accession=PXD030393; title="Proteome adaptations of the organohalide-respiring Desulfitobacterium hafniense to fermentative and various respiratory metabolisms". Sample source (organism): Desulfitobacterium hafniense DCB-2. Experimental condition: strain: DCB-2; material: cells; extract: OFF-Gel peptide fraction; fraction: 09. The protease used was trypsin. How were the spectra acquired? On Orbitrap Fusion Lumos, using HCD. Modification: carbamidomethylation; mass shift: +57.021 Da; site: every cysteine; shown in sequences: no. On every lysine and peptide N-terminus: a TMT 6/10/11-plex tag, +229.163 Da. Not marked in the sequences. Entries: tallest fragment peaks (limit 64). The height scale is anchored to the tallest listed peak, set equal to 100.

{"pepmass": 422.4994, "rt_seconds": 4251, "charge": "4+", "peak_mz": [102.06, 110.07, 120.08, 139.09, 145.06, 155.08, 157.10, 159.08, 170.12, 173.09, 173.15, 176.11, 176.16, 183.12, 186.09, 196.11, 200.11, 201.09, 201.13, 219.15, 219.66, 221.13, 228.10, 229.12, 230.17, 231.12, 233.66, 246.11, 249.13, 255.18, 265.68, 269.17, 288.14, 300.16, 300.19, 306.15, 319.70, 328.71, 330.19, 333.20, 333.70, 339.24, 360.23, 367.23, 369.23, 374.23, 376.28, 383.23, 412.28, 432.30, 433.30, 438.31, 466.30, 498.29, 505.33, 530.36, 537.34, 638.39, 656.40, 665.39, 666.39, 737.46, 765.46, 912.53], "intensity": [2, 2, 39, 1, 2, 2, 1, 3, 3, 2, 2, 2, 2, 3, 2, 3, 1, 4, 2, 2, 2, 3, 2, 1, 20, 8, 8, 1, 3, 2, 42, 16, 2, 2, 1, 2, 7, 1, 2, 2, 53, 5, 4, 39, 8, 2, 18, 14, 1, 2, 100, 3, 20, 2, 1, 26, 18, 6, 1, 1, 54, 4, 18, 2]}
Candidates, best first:
1) HVAEVFTGSPGK | 0.99
Modifications: only the fixed ones | Theoretical neutral mass: 1685.9507 Da | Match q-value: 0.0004 | Source protein: ATP synthase subunit beta (atpD, B8FZ34) | Neutral mass: 1685.968 Da | Termini: one end was not made by the enzyme | Order taken from the database: T7-S9
Interpreted peaks: immonium E (102.06) | immonium H (110.07) | immonium F (120.08) | internal GS (145.06) | internal PG (155.08) | internal TG (159.08) | internal AE-CO (173.09) | internal AE (201.09) | internal EV-CO (201.13) | internal FT-CO (221.13) | internal TGS-H2O (228.10) | internal EV (229.12) | cleaved tag (230.17) | internal FT-H2O (231.12) | b2 2+ (233.66) | internal TGS (246.11) | internal FT (249.13) | y3 2+ (265.68) | b3 2+ (269.17) | internal FTG-H2O (288.14) | internal VAE (300.16) | y4-H2O 2+ (300.19) | internal FTG (306.15) | y5-H2O 2+ (328.71) | b4 2+ (333.70) | a1 (339.24) | b1 (367.23) | b5-H2O 2+ (374.23) | y1 (376.28) | b5 2+ (383.23) | y2 (433.30) | a2 (438.31) | b2 (466.30) | b7-H2O 2+ (498.29) | y3 (530.36) | b3 (537.34) | a4 (638.39) | y5-H2O (656.40) | b4 (666.39) | a5 (737.46) | b5 (765.46) | b6 (912.53)